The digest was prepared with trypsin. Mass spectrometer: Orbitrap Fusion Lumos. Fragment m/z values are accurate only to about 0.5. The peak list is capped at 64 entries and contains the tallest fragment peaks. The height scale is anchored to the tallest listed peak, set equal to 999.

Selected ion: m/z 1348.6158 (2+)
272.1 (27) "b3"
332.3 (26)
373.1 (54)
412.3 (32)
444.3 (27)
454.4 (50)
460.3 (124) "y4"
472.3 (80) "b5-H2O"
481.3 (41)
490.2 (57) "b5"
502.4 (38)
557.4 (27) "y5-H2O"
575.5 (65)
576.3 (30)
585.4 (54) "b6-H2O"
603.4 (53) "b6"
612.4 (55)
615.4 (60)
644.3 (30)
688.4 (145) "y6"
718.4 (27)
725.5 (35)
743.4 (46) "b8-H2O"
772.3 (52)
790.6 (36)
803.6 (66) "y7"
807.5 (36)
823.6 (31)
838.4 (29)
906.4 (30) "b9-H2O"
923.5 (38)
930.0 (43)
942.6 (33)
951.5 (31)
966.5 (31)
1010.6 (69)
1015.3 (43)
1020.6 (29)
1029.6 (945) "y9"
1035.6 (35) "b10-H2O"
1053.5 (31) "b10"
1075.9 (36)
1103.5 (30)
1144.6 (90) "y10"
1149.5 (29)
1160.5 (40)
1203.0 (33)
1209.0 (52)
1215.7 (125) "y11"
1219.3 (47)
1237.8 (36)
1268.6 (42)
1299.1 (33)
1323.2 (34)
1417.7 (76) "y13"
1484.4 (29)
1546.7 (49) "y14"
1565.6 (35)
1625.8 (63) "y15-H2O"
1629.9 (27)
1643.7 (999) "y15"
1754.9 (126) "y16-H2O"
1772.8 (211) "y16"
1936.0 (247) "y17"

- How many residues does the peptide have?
  A total of 25 residues.

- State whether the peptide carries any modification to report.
  Negative.

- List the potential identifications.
  TAVSMLSAYEPESDADPEDLDATLR (firm)

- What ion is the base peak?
  The ion at m/z 1643.7 is y15, corresponding to the last 15 residues (PESDADPEDLDATLR), charge 1+.

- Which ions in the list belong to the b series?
  b3, b5, b6 and b10.

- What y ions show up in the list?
  y4, y6, y7, y9, y10, y11, y13, y14, y15, y16 and y17.